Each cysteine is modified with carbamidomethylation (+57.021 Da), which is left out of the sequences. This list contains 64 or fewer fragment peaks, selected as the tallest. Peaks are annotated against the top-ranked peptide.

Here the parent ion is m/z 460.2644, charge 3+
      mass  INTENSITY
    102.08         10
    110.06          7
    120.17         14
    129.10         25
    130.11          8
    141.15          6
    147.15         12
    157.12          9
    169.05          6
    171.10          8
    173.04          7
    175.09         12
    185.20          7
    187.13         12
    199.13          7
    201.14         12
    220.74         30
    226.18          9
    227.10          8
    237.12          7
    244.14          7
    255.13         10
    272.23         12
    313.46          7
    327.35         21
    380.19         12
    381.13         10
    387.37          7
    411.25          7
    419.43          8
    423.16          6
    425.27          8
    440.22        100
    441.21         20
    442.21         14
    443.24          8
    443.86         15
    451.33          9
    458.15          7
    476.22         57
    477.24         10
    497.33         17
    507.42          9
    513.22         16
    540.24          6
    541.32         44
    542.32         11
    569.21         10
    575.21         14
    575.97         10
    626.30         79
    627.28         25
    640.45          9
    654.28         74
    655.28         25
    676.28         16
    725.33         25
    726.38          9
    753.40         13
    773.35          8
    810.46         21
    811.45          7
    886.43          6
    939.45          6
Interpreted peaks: {"y(1)": 175.09, "y(2)": 272.23, "y(4)": 440.22, "y(4)++": 220.74, "y(5)": 569.21, "y(6)": 626.30, "y(7)": 725.33, "b(2)": 244.14, "b(3)++": 171.10, "b(5)": 541.32, "b(6)": 654.28, "b(7)": 753.40, "b(8)": 810.46, "b(9)": 939.45, "y(1)-H2O": 157.12, "y(2)-NH3": 255.13, "y(4)-NH3": 423.16, "b(2)-H2O": 226.18, "y(4) isotope": 441.21, "b(5) isotope": 542.32, "y(6) isotope": 627.28, "b(6) isotope": 655.28, "y(7) isotope": 726.38, "b(8) isotope": 811.45}
ID: SRPTVLVGEPAPR 99%
Elemental formula: C60H103N19O18 | Calculated monoisotopic mass: 1377.7728 Da | Error: -1.1 ppm | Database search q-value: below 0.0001 | Source protein: Zinc finger and SCAN domain-containing protein 26 (Zscan26, Q5RJ54) | Position in protein: 137-149 | Organism: Mus musculus | Neutral mass: 1377.771 Da

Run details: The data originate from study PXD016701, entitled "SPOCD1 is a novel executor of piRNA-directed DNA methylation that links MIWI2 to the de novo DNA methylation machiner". The sample derives from Mus musculus. The study asks how the piRNA-guided protein MIWI2 directs de novo DNA methylation of young transposable elements in male foetal germ cells. Anti-HA affinity purifications from foetal testes of mice carrying HA-tagged SPOCD1 were compared with the same purification from wild-type testes to find SPOCD1-associated proteins, with lysates treated with benzonase. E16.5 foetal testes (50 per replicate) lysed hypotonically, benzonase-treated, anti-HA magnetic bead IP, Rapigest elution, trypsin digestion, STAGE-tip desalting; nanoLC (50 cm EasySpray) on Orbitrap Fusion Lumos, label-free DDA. Sample conditions: material: foetal testis; time: embryonic day 16.5; genotype: Spocd1 HA-tagged (Spocd1HA/+); treatment: benzonase; extract: anti-HA immunoprecipitation. The digestion used trypsin. Instrument and fragmentation method: Orbitrap Fusion Lumos, HCD. Low-resolution MS/MS; allow 0.5 m/z on fragment masses.